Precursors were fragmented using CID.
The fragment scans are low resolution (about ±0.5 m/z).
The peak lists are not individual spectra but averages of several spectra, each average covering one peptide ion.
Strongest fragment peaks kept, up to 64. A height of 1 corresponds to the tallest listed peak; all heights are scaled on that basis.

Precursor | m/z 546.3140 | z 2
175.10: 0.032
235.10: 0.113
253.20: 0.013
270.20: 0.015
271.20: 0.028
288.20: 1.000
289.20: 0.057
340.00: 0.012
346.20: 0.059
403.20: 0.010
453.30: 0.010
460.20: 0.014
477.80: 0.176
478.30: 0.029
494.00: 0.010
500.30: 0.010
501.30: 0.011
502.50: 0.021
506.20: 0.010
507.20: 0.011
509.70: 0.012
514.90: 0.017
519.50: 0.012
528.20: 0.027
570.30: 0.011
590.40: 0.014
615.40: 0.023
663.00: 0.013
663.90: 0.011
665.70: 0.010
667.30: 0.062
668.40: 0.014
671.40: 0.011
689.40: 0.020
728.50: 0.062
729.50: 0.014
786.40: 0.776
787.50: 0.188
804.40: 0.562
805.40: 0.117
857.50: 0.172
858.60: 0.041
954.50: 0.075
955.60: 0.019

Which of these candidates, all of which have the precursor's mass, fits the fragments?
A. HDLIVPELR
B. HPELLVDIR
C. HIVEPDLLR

Best fit: B

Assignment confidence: 99%
Peak labels:
175.10 → y1+
235.10 → b2+
271.20 → y2-NH3+
288.20 → y2+
346.20 → b3-H2O+
477.80 → y8++
615.40 → y5+
689.40 → b6+
728.50 → y6+
729.50 → y6+ isotope
786.40 → b7-H2O+
787.50 → b7-H2O+ isotope
804.40 → b7+
805.40 → b7+ isotope
857.50 → y7+
858.60 → y7+ isotope
954.50 → y8+
955.60 → y8+ isotope